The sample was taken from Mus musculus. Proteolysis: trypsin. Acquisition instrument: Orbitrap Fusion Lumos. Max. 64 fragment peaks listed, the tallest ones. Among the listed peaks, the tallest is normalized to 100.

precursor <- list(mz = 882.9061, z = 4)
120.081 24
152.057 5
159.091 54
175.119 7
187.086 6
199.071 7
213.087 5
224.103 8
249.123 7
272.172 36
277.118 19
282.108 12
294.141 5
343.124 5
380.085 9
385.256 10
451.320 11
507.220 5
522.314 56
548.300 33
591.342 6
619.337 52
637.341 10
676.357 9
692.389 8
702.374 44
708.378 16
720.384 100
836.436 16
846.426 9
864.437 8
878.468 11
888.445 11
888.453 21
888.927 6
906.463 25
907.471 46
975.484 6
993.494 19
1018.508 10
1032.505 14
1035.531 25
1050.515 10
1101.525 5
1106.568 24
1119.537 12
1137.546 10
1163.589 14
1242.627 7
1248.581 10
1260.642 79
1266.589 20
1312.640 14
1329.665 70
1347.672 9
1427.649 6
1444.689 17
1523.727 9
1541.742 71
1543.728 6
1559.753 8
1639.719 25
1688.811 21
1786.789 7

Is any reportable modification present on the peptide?
Yes, the peptide carries a TMTpro tag on the N-terminus and phosphorylation on S18.

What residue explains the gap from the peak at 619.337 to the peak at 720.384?
Spacing 101.047 -> threonine (T), residue mass 101.048.

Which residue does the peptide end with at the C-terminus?
R (arginine).

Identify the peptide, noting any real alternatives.
[+304.2071]-GGEATWSGSEFEISFPDS[+79.9663]PGAQAQADHLPR
P(correct): 0.99
Not ruled out: none close

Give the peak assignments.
[(120.081, "immonium F"), (159.091, "immonium W"), (175.119, "y1"), (213.087, "internal-PD"), (249.123, "internal-EF-28"), (272.172, "y2"), (277.118, "internal-EF"), (380.085, "internal-PDS[+79.9663]"), (385.256, "y3"), (522.314, "y4"), (548.300, "b3"), (591.342, "a4"), (619.337, "b4"), (637.341, "y5"), (692.389, "a5"), (702.374, "b5-18"), (708.378, "y6"), (720.384, "b5"), (836.436, "y7"), (878.468, "a6"), (888.453, "b6-18"), (906.463, "b6"), (907.471, "y8"), (975.484, "b7-18"), (993.494, "b7"), (1018.508, "y9-17"), (1032.505, "b8-18"), (1035.531, "y9"), (1050.515, "b8"), (1106.568, "y10"), (1119.537, "b9-18"), (1137.546, "b9"), (1163.589, "y11"), (1242.627, "y12-18"), (1248.581, "b10-18"), (1260.642, "y12"), (1266.589, "b10"), (1329.665, "y13-98"), (1427.649, "y13"), (1444.689, "y14-98"), (1541.742, "y15-98"), (1639.719, "y15"), (1688.811, "y16-98"), (1786.789, "y16")]

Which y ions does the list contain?
y1, y2, y3, y4, y5, y6, y7, y8, y9, y10, y11, y12, y13, y15 and y16.

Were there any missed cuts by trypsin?
Count: 0.

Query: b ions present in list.
b3, b4, b5, b6, b7, b8, b9 and b10.